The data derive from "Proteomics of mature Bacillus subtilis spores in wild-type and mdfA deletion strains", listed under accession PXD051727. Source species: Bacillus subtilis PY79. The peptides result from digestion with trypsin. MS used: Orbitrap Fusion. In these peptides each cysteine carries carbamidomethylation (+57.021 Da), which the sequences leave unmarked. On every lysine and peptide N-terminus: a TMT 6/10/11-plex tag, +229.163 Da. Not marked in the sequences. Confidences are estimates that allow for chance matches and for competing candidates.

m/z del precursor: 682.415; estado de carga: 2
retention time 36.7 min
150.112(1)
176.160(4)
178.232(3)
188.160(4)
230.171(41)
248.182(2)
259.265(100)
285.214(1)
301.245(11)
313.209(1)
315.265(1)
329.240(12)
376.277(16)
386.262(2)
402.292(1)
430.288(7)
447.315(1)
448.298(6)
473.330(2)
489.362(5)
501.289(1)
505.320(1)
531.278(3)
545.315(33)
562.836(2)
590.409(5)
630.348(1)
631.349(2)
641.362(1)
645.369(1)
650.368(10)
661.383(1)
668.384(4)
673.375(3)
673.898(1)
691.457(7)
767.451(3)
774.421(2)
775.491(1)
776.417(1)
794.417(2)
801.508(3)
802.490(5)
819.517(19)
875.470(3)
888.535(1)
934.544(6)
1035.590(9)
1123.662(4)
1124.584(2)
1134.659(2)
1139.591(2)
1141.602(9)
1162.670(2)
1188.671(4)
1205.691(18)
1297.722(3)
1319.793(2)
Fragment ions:
| m/z | ion |
|---|---|
| 230.17 | whole tag |
| 545.32 | b3+ |
| 819.52 | y5+ |
| 376.28 | y1+ |
| 329.24 | b1+ |
| 301.25 | a1+ |
| 1035.59 | y7+ |
| 430.29 | b2+ |
| 691.46 | y4+ |
| 934.54 | y6+ |
| 802.49 | y5-NH3+ |
| 590.41 | y3+ |
| 489.36 | y2+ |
| 673.38 | b4+ |
| 801.51 | y5-H2O+ |
| 875.47 | b6+ |
| 774.42 | b5+ |
| 673.90 | precursor-NH3++ |
| 402.29 | a2+ |
Candidate: VTN[+0.9840]QTTLK
Confidence: 99%
Modified residues: deamidation on N3; Chemical formula: C54[13C]8H108N12[15N]2O19; Bond coverage: 7 of 7; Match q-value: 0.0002; Source protein: UPF0111 protein YkaA (ykaA, O34454); Location: 32-39; Residues whose order the peaks leave open: none